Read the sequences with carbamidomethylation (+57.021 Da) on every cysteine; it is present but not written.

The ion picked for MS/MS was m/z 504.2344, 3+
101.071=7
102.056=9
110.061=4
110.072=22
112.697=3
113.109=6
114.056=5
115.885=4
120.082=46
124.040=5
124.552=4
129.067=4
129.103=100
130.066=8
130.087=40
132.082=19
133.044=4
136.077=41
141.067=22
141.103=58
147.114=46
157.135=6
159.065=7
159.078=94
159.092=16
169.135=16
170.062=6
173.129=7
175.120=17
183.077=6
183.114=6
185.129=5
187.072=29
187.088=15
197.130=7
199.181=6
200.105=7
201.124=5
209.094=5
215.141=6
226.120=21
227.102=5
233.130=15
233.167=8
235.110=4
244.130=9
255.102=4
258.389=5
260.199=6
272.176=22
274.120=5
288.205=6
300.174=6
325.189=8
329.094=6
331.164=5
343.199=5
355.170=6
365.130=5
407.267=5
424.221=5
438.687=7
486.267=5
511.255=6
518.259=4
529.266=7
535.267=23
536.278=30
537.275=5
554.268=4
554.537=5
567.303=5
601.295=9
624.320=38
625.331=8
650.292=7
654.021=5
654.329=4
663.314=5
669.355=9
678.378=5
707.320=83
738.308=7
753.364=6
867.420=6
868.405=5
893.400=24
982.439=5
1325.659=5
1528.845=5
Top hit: DADKVNN[Deamidated]EGCFIK - 60%; else DADKVN[Deamidated]NEGCFIK - 40%
The peaks do not settle the modification site.
Neutral mass: 1509.681 Da
Fragment ions (top candidate):
imm. E	102.056
imm. F	120.082
y1-H2O	129.103
y1-NH3	130.087
imm. C(cam)	133.044
y1	147.114
a2	159.078
b2	187.072
y2	260.199
int DKV	343.199
int GCF	365.130
y3	407.267
b5-H2O	511.255
b5	529.266
y4	567.303
y5	624.320
y6	753.364
y8	982.439
Likely interfering peptide: IWGDCTVR (2+, m/z 503.75): y1 175.120, b2 300.174, y4 535.267, y5 650.292, y6 707.320, y7 893.400

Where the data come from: The sample is from Homo sapiens. Sample conditions: material: cell line. The protease used was trypsin. Ions fragmented via HCD.